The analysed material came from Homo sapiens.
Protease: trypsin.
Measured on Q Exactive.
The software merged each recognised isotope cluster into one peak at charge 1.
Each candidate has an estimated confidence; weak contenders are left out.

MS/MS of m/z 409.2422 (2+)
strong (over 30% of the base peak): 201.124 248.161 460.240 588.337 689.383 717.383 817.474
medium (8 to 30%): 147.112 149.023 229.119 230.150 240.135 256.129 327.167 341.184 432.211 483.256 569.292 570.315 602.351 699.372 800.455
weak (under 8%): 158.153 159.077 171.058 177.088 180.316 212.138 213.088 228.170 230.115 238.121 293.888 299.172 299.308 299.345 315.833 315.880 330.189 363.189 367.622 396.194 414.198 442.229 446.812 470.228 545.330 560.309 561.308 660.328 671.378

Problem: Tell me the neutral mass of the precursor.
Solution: Result 816.470 Da; calc: (m/z − 1.00728) × 2.

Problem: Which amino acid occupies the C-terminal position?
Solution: K, that is, lysine.

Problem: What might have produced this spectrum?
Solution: KTKPN(deam)TK
Chance of being right: 98%

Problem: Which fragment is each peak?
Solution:
mz,ion
147.11,y1
212.14,b2-H2O
213.09,internal PN(deam)
230.15,b2
248.16,y2
341.18,internal KPN(deam)
363.19,y3
442.23,y4-H2O
460.24,y4
588.34,y5
671.38,b6
689.38,y6
817.47,prec

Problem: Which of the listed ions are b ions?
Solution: b2 and b6.